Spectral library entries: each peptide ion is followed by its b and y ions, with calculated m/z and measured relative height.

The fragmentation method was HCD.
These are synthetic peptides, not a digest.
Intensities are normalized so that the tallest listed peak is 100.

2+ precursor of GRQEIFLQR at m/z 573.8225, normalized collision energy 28
```text
175.119[100] = y1
214.130[27] = b2
303.178[17] = y2
342.188[5] = b3
416.262[19] = y3
471.231[30] = b4
545.312[14] = y8++
563.330[61] = y4
584.315[42] = b5
676.414[64] = y5
731.383[52] = b6
805.457[45] = y6
844.468[59] = b7
933.515[100] = y7
972.526[97] = b8
```

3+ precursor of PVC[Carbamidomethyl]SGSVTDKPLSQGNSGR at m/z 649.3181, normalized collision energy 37
```text
175.119[5] = y1
197.128[32] = b2
232.140[3] = y2
319.172[3] = y3
357.159[18] = b3
433.215[3] = y4
444.191[3] = b4
458.236[11] = y9++
490.237[18] = y5
501.213[2] = b5
522.283[8] = y10++
579.797[2] = y11++
588.245[5] = b6
618.295[11] = y6
621.313[1] = b12++
630.321[5] = y12++
679.855[2] = y13++
687.313[3] = b7
705.327[37] = y7
723.371[2] = y14++
751.882[5] = y15++
788.361[1] = b8
795.398[8] = y16++
818.411[15] = y8
857.907[1] = b17++
875.413[12] = y17++
903.388[2] = b9
915.464[100] = y9
924.947[4] = y18++
1031.483[1] = b10
1043.559[12] = y10
1158.586[7] = y11
1241.620[1] = b12
1259.634[12] = y12
1358.702[2] = y13
1445.734[1] = y14
1502.756[1] = y15
1589.788[1] = y16
```

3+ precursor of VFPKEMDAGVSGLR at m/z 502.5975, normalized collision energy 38
```text
175.119[46] = y1
216.632[2] = y4++
247.144[15] = b2
288.203[5] = y2
344.197[1] = b3
345.224[19] = y3
432.257[100] = y4
531.325[15] = y5
581.798[15] = y11++
588.346[41] = y6
630.324[12] = y12++
659.383[50] = y7
703.858[1] = y13++
732.375[1] = b6
774.410[23] = y8
847.402[1] = b7
905.451[29] = y9
975.460[2] = b9
1034.494[54] = y10
1162.589[8] = y11
```

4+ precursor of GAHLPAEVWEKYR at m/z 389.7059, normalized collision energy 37
```text
129.066[2] = b2
133.566[1] = b3++
175.119[33] = y1
233.642[1] = y3++
238.634[5] = b5++
266.125[100] = b3
274.153[1] = b6++
338.182[26] = y2
379.209[37] = b4
391.203[14] = y5++
440.737[5] = y6++
466.277[44] = y3
476.262[7] = b5
505.259[1] = y7++
540.777[1] = y8++
547.299[4] = b6
595.320[62] = y4
676.341[1] = b7
781.399[46] = y5
880.468[8] = y6
1009.510[2] = y7
1080.547[2] = y8
```

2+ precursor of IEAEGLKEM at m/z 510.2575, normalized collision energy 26
```text
150.058[7] = y1
243.134[63] = b2
279.101[2] = y2
314.171[11] = b3
389.194[3] = y7++
407.196[12] = y3
435.732[3] = b8++
443.214[4] = b4
453.715[2] = y8++
500.235[3] = b5
520.280[3] = y4
577.301[20] = y5
613.319[3] = b6
706.344[13] = y6
741.414[2] = b7
777.381[100] = y7
870.457[7] = b8
906.424[28] = y8
```

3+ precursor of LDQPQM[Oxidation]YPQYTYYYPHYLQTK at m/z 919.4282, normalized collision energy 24
```text
147.113[5] = y1
229.118[20] = b2
248.160[6] = y2
357.177[57] = b3
376.219[4] = y3
395.216[4] = y6++
443.743[27] = y7++
454.230[3] = b4
489.303[7] = y4
525.274[13] = y8++
582.288[5] = b5
606.806[10] = y9++
652.366[9] = y5
688.338[10] = y10++
729.324[12] = b6
738.862[7] = y11++
789.425[4] = y6
820.393[9] = y12++
884.422[5] = y13++
886.478[79] = y7
892.387[21] = b7
932.949[83] = y14++
1014.481[37] = y15++
1049.542[25] = y8
1087.998[17] = y16++
1117.498[5] = b9
1152.027[7] = y17++
1200.554[100] = y18++
1212.605[25] = y9
1280.562[4] = b10
1375.668[12] = y10
1476.716[10] = y11
1544.673[3] = b12
1639.779[5] = y12
1864.891[5] = y14
```

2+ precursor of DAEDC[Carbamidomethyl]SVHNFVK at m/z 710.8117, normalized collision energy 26
```text
147.113[69] = y1
187.071[72] = b2
246.181[29] = y2
316.114[37] = b3
393.250[27] = y3
431.141[30] = b4
495.745[42] = y8++
507.293[62] = y4
514.691[3] = b9++
553.258[67] = y9++
588.225[15] = b10++
591.172[12] = b5
617.780[100] = y10++
644.352[93] = y5
653.298[66] = y11++
678.204[6] = b6
743.420[34] = y6
777.272[8] = b7
830.452[60] = y7
914.331[36] = b8
990.483[60] = y8
1028.374[29] = b9
1105.510[87] = y9
1175.442[43] = b10
1234.552[23] = y10
1274.511[55] = b11
```

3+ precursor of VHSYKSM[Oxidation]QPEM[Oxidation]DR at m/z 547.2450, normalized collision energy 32
```text
175.119[17] = y1
237.135[100] = b2
290.146[2] = y2
324.167[8] = b3
332.142[17] = y5++
351.682[1] = b6++
425.200[1] = b7++
437.181[7] = y3
469.689[1] = y7++
489.229[2] = b8++
566.224[7] = y4
577.252[21] = y9++
615.325[1] = b5
658.784[14] = y10++
663.277[77] = y5
675.794[2] = b11++
702.300[84] = y11++
733.308[1] = b12++
770.830[6] = y12++
791.335[11] = y6
849.392[1] = b7
938.371[5] = y7
977.451[1] = b8
1025.403[16] = y8
1153.498[2] = y9
```

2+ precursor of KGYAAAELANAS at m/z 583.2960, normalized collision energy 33
```text
106.050[15] = y1
177.087[40] = y2
186.124[3] = b2
281.653[2] = b6++
291.130[9] = y3
346.174[11] = b7++
349.187[6] = b3
362.167[3] = y4
402.716[18] = b8++
420.224[15] = b4
438.235[12] = b9++
475.251[1] = y5
491.261[23] = b5
495.256[5] = b10++
530.775[34] = b11++
562.298[25] = b6
691.341[100] = b7
804.425[85] = b8
875.462[73] = b9
989.505[36] = b10
1060.542[2] = b11
```